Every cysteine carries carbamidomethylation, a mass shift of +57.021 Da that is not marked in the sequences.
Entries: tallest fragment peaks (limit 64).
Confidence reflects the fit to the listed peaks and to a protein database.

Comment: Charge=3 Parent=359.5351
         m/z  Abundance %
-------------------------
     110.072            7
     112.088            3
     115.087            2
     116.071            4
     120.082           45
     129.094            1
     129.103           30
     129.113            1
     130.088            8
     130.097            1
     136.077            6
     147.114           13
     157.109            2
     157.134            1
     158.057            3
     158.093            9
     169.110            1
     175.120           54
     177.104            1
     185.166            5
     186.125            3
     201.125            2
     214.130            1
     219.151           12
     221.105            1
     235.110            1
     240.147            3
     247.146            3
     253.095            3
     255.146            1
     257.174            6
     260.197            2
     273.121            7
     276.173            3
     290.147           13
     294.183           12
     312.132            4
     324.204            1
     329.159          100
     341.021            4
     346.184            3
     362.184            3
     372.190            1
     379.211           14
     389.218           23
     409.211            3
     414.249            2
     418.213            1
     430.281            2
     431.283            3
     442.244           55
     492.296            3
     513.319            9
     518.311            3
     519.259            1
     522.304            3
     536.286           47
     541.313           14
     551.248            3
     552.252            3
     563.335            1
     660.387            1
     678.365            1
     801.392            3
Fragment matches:
- y1, 175.120
- y2, 290.147
- y3, 389.218
- y4, 536.286
- b2, 214.130
- b3, 329.159
- b4, 442.244
- b5, 541.313
- y1-H2O, 157.109
- y1-NH3, 158.093
- y2-NH3, 273.121
- y3-NH3, 372.190
- y4-NH3, 519.259
- b3-NH3, 312.132
- a1, 129.113
- a4, 414.249
- a5, 513.319
- internal VF-CO, 219.151
- internal VF, 247.146
- immonium R-NH3, 112.088
- immonium F, 120.082
Peptide call: RGDIVFVDR, secure, 99%
Modifications: none | Calculated mass: 1075.5774 Da | Precursor mass error: +5.6 ppm | Intensity explained: 70% | Observed mass: 1075.583 Da

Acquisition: The sample material stems from Homo sapiens. Cleaved with trypsin. Fragmentation = HCD.